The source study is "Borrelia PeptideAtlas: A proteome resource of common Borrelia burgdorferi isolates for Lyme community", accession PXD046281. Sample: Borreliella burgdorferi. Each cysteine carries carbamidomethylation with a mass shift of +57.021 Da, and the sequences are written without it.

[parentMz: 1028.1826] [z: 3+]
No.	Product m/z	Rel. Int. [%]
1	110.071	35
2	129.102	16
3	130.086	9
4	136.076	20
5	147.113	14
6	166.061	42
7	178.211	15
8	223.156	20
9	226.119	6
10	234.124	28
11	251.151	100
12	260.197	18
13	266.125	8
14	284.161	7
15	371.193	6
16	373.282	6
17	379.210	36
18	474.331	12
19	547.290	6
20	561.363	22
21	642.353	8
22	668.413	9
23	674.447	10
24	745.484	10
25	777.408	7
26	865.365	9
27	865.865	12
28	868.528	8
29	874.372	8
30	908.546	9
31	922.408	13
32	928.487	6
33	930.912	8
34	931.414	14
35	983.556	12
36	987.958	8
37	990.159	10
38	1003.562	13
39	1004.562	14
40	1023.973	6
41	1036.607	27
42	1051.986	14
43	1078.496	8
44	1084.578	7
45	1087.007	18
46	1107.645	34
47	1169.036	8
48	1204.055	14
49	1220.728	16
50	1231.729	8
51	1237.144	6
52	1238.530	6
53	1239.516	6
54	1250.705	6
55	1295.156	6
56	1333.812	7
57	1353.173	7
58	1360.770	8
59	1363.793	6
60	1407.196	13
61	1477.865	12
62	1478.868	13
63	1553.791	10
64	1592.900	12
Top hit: unassigned
Measured neutral mass: 3081.526 Da